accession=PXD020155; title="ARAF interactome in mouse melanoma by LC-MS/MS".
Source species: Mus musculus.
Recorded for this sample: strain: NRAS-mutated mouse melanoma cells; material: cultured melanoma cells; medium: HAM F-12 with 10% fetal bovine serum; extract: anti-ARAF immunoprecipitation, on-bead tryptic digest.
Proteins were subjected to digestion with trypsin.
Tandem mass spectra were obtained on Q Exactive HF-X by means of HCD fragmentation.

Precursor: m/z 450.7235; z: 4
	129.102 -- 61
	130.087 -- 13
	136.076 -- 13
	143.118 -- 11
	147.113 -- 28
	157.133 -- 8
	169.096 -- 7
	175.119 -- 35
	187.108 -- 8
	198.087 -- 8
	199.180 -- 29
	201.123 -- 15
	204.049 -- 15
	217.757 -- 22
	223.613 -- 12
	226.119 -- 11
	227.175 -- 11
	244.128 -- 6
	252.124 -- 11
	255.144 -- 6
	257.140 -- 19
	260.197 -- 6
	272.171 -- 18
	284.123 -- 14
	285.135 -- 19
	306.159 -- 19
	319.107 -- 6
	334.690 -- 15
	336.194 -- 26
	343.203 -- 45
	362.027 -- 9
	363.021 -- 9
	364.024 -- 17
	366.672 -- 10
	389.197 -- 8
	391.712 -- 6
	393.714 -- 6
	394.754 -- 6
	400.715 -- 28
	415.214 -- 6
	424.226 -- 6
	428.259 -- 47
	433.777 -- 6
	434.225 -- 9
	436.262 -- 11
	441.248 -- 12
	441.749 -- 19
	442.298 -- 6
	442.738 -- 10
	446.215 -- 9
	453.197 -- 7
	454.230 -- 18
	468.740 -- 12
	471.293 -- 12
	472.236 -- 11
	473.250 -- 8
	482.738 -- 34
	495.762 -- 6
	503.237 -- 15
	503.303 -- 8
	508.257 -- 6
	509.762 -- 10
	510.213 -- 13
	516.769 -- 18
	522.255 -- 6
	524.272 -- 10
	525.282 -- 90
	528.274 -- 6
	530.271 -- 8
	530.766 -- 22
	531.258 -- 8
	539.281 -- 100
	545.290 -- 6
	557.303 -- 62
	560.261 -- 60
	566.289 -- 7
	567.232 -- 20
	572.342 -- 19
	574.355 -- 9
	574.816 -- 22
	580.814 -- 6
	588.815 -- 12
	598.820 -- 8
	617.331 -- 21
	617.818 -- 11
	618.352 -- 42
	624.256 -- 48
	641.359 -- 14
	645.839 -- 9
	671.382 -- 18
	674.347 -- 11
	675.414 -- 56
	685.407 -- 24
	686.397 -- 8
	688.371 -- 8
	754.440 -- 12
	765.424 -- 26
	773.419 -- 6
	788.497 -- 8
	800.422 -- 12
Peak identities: 175.119 [y1] | 306.159 [y2] | 453.197 [y3] | 510.213 [y4] | 567.232 [y5] | 284.123 [y5²⁺] | 624.256 [y6] | 472.236 [y15³⁺] | 524.272 [y16³⁺] | 454.230 [b9²⁺] | 482.738 [b10²⁺] | 539.281 [b11²⁺] | 588.815 [b12²⁺] | 617.331 [b13²⁺] | 645.839 [b14²⁺] | 674.347 [b15²⁺] | 389.197 [y3-CH4SO] | 503.237 [y5-CH4SO] | 252.124 [y5-CH4SO²⁺] | 560.261 [y6-CH4SO] | 530.271 [b11-H2O²⁺] | 530.766 [b11-NH3²⁺] | 446.215 [p-H2O⁴⁺] | 319.107 [internal GGGM(+15.99)]
Best hit: NDRGPGGPRGIVGGGM(+15.99)MR
Conf.: moderate, 80%
Close rivals: NDRGPGGPRGIVGGGMM(+15.99)R, very weak, 20%
The doubt is over which residue is modified.
Protein match: Ras GTPase-activating protein-binding protein 2 (G3bp2, P97379); Observed mass: 1798.865 Da